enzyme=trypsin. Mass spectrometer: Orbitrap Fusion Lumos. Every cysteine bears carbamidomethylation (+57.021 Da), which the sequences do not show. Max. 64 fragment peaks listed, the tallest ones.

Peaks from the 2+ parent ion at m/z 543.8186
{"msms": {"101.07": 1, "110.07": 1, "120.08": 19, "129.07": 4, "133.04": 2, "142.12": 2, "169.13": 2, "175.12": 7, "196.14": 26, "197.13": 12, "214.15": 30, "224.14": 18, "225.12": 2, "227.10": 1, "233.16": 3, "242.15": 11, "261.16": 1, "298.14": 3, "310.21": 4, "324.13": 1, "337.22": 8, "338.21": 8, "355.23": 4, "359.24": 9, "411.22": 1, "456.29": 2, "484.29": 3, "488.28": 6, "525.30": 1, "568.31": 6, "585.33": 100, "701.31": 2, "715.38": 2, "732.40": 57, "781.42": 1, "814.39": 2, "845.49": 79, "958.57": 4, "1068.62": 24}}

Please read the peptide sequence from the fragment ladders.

A precursor at m/z 543.8186 with charge 2+ means a neutral mass of 1085.623 Da.

y series, reading in from the C-terminus, initial value water plus a proton (19.018):
y1 175.12: +156.10 = R
y3 359.24: +184.12 = a gap consistent with A + L/I
y4 488.28: +129.04 = E
y5 585.33: +97.05 = P
y6 732.40: +147.07 = F
y7 845.49: +113.09 = L/I
y8 958.57: +113.08 = L/I
Interval from the last y ion to the full peptide (MH+): 128.06 = Q

Start at 1.007 (a proton) and follow the b series from the N-terminus:
b2 242.15: +241.14 = a gap consistent with L/I + Q
b3 355.23: +113.08 = L/I

Combined: QLLFPE[gap 184.12]R. These steps give only the mass of each gap. Mass does not tell L from I, so L stands for either.

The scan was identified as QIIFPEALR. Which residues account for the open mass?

AL weighs 184.121, for the gap of 184.12.
The whole peptide comes to 1085.623 Da, against 1085.623 measured.

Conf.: 0.99
Interpreted peaks:
175.12,y(1)
359.24,y(3)
488.28,y(4)
585.33,y(5)
732.40,y(6)
845.49,y(7)
958.57,y(8)
242.15,b(2)
355.23,b(3)
568.31,y(5)-NH3
715.38,y(6)-NH3
224.14,b(2)-H2O
225.12,b(2)-NH3
337.22,b(3)-H2O
338.21,b(3)-NH3
484.29,b(4)-H2O
781.42,b(7)-H2O
101.07,a(1)
214.15,a(2)
227.10,PE internal
233.16,IF-CO internal
261.16,IF internal
298.14,PEA internal
411.22,PEAL internal
120.08,immonium F